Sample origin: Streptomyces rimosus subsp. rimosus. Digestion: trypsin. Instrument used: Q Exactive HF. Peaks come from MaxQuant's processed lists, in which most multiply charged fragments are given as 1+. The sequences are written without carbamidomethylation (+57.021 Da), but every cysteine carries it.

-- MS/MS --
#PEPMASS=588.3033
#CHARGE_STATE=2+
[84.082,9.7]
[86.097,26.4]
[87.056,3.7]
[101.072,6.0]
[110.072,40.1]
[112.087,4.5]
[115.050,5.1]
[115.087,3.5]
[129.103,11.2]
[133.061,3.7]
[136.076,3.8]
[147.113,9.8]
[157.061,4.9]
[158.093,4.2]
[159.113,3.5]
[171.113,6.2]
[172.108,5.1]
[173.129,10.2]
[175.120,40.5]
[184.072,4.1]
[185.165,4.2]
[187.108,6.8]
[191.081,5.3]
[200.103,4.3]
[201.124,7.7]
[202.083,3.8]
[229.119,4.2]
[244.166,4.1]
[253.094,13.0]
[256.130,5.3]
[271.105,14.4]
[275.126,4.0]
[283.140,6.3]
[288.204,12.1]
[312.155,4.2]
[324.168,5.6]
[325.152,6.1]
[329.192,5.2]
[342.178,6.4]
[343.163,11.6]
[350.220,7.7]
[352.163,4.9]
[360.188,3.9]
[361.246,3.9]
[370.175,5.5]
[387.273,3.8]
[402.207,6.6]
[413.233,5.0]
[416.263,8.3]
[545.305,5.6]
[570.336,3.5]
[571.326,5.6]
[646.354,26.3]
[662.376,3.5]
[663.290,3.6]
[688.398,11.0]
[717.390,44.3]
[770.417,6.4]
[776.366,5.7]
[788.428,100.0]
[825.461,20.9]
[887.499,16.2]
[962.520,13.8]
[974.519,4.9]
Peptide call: GGSSVAATEAAVR - secure, 99%
Mods: none; Monoisotopic mass: 1174.5942 Da; Matched intensity: 47%; Bond coverage: 9 of 12; Neutral mass: 1174.592 Da
Peak annotations: 175.120 [y1+ +R]; 416.263 [y4+ +AAV]; 545.305 [y5+ +E]; 646.354 [y6+ +T]; 717.390 [y7+ +A]; 788.428 [y8+ +A]; 887.499 [y9+ +V]; 115.050 [b2+ +GG]; 202.083 [b3+ +S]; 158.093 [y1-NH3+]; 770.417 [y8-H2O+]; 184.072 [b3-H2O+]; 271.105 [b4-H2O+]; 370.175 [b5-H2O+]; 87.056 [a2+]; 159.113 [internal-SV-CO]; 171.113 [internal-VA]; 187.108 [internal-SV]; 112.087 [immonium R-NH3]